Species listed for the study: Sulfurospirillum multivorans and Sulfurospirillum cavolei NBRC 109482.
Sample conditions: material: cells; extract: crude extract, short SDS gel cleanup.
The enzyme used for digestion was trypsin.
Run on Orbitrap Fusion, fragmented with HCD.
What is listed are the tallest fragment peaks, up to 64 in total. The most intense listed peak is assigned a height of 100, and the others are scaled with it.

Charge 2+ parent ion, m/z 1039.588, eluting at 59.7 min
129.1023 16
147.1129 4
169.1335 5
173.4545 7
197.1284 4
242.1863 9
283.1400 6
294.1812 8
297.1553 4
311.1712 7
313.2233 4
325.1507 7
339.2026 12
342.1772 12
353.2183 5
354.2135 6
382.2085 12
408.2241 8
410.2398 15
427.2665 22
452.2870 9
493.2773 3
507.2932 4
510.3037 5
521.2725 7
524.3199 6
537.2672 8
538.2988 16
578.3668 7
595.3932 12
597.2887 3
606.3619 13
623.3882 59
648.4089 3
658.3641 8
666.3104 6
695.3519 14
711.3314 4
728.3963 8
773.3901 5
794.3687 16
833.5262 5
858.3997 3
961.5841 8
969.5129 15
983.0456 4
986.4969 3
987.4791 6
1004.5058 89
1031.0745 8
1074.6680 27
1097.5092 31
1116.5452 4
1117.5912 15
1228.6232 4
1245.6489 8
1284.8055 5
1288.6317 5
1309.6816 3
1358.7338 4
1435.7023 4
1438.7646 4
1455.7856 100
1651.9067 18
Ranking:
- LKANPVPIQIPIGAEENFK: confident, 99%
Modifications: none
Elemental formula: C96H156N24O27
Protein: Elongation factor G (fusA, A0AA86AJA1)
Position in protein: 155-173
Neutral mass: 2077.161 Da
Ion assignments:
ion	m/z
y1-H2O	129.1023
y1	147.1129
int(PV-CO)	169.1335
int(PV)	197.1284
b2	242.1863
int(ANP)	283.1400
y2	294.1812
int(NPV)	311.1712
b3	313.2233
int(PIQ)	339.2026
int(ANPV)	382.2085
y3	408.2241
b4-NH3	410.2398
b4	427.2665
int(PIQI)	452.2870
b5-NH3	507.2932
b5	524.3199
y4	537.2672
a6	595.3932
int(PIGAEE)	597.2887
b6-NH3	606.3619
b6	623.3882
int(PVPIQI)	648.4089
y5	666.3104
y13^2	728.3963
y7	794.3687
b8	833.5262
b9	961.5841
y18^2	983.0456
y9-H2O	986.4969
y9-NH3	987.4791
y9	1004.5058
parent-NH3^2	1031.0745
b10	1074.6680
y10	1117.5912
y11-NH3	1228.6232
y11	1245.6489
b12	1284.8055
y12	1358.7338
y13-NH3	1438.7646
y13	1455.7856
y15	1651.9067